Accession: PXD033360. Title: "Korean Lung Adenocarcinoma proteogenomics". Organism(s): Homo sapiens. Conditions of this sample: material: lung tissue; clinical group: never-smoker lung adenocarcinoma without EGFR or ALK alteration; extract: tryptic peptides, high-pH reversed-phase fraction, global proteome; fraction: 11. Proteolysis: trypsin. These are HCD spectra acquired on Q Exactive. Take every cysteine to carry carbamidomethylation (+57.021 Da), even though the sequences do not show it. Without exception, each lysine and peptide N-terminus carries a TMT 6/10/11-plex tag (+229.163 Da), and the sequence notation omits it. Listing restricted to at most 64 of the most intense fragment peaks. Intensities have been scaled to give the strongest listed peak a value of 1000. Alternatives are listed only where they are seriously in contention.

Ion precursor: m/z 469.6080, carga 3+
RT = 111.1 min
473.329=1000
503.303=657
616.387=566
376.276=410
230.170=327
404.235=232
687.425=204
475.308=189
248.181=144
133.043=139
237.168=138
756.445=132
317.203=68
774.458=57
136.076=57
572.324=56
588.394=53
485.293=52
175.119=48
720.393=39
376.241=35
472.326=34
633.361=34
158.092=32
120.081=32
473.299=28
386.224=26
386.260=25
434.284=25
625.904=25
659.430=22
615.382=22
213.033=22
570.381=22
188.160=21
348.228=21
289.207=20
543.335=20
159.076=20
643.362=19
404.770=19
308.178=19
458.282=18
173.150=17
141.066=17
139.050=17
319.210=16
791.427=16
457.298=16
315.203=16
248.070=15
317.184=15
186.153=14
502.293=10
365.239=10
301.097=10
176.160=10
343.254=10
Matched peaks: 473.33 (y2); 503.30 (b3); 616.39 (b4); 376.28 (y1); 230.17 (cleaved tag); 404.24 (b2); 687.43 (b5); 475.31 (a3); 133.04 (imm C(cam)); 237.17 (y2++); 756.45 (b6-H2O); 317.20 (b1); 774.46 (b6); 588.39 (a4); 485.29 (b3-H2O); 720.39 (y4); 376.24 (a2); 633.36 (y3); 386.22 (b2-H2O); 659.43 (a5); 289.21 (a1); 159.08 (int. AS); 141.07 (int. AS-H2O); 791.43 (y5); 248.07 (int. SC); 317.18 (y3++); 502.29 (y7++)
Putative peptide: SSVLASCPK (0.99)
Mods: only the fixed ones
Precursor mass error: +1.2 ppm
Explained intensity: 84%
Bonds covered: 8 of 8
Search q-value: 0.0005
Source protein: Transcription factor A, mitochondrial (TFAM, Q00059)
Precursor neutral mass: 1405.802 Da
Cleavage: one end was not made by the enzyme